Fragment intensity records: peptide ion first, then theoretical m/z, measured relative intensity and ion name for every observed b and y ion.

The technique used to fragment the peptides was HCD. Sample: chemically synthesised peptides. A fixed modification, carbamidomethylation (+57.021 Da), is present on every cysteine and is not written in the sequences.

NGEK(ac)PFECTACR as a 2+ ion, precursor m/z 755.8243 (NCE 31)
172.072	6	b_2
175.119	2	y_1
301.114	9	b_3
406.187	2	y_3
471.220	5	b_4
507.234	4	y_4
520.718	12	y_8^2
605.771	9	y_9^2
667.265	9	y_5
796.308	9	y_6
943.376	7	y_7
1040.429	100	y_8
1210.534	10	y_9

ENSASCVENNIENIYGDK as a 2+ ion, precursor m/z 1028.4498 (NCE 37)
147.113	21	y_1
244.093	37	b_2
262.140	19	y_2
319.161	59	y_3
331.125	16	b_3
402.162	4	b_4
482.225	100	y_4
489.194	3	b_5
595.309	23	y_5
709.352	38	y_6
748.293	2	b_7
838.394	33	y_7
951.478	11	y_8
1065.521	11	y_9
1179.564	10	y_10
1308.607	13	y_11
1407.675	3	y_12
1567.706	1	y_13
1654.738	1	y_14

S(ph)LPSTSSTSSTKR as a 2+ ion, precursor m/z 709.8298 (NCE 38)
175.119	18	y_1
281.090	2	b_2
303.214	4	y_2
378.142	1	b_3
383.706	2	y_7^2
404.262	3	y_3
427.222	3	y_8^2
477.746	12	y_9^2
491.294	7	y_4
521.262	11	y_10^2
569.789	100	y_11^2
578.326	17	y_5
626.331	3	y_12^2
679.373	24	y_6
766.405	38	y_7
853.437	61	y_8
954.485	61	y_9
1041.517	92	y_10
1138.570	49	y_11

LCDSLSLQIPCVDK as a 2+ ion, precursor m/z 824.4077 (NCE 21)
147.113	2	y_1
262.140	7	y_2
274.122	15	b_2
361.208	2	y_3
389.149	7	b_3
476.181	9	b_4
521.239	2	y_4
589.265	13	b_5
618.292	100	y_5
676.297	6	b_6
731.376	22	y_6
767.866	6	y_13^2
789.381	7	b_7
859.434	20	y_7
917.440	15	b_8
972.518	13	y_8
1030.524	33	b_9
1059.550	35	y_9
1172.634	6	y_10
1259.666	6	y_11
1374.693	15	y_12
1386.676	4	b_12

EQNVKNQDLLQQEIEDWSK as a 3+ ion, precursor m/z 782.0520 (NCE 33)
147.113	51	y_1
234.145	65	y_2
258.108	51	b_2
300.161	14	b_5^2
357.182	10	b_6^2
372.151	16	b_3
420.224	65	y_3
471.220	27	b_4
478.725	41	b_8^2
535.251	82	y_4
599.315	43	b_5
664.294	84	y_5
694.856	12	y_11^2
752.370	10	y_12^2
777.378	100	y_6
816.399	78	y_13^2
906.420	67	y_7
956.443	45	b_8
1034.479	84	y_8
1069.527	14	b_9
1162.537	33	y_9
1275.622	18	y_10

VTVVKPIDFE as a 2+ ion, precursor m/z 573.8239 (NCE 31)
148.060	36	y_1
201.123	55	b_2
295.129	23	y_2
300.192	12	b_3
399.260	10	b_4
410.156	4	y_3
426.763	2	b_8^2
523.240	2	y_4
620.293	100	y_5
624.408	2	b_6
737.492	4	b_7
748.388	47	y_6
847.456	42	y_7
852.519	22	b_8
946.524	43	y_8
999.587	4	b_9
1047.572	17	y_9

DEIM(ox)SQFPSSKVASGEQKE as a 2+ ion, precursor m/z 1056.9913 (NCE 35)
245.077	96	b_2
276.155	53	y_2
358.161	81	b_3
404.214	14	y_3
505.196	45	b_4
590.278	17	y_5
592.228	11	b_5
623.817	7	y_12^2
677.310	37	y_6
697.352	5	y_13^2
720.287	8	b_6
748.347	47	y_7
804.897	7	y_15^2
847.416	24	y_8
867.355	15	b_7
878.415	7	y_16^2
934.957	4	y_17^2
975.511	12	y_9
983.465	8	b_18^2
1062.543	10	y_10
1149.575	12	y_11
1246.627	100	y_12
1393.696	24	y_13

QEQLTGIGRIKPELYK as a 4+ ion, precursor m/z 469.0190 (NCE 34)
147.113	25	y_1
258.108	12	b_2
310.176	21	y_2
325.181	18	y_5^2
368.557	3	y_9^3
386.167	4	b_3
406.252	4	y_10^3
423.260	12	y_3
425.259	24	y_11^3
458.942	33	y_12^3
496.636	2	y_13^3
499.251	2	b_4
552.332	37	y_9^2
576.321	7	b_15^3
608.874	19	y_10^2
637.385	100	y_11^2
649.356	29	y_5
687.909	68	y_12^2
744.451	10	y_13^2
777.451	2	y_6

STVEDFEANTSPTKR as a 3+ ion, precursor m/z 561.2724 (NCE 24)
175.119	1	y_1
189.087	23	b_2
288.155	3	b_3
417.198	2	b_4
437.741	4	y_8^2
501.314	4	y_4
502.262	4	y_9^2
575.796	13	y_10^2
588.346	3	y_5
633.310	38	y_11^2
689.394	2	y_6
697.831	87	y_12^2
747.365	100	y_13^2
797.889	3	y_14^2
803.437	2	y_7
874.474	2	y_8
1003.517	1	y_9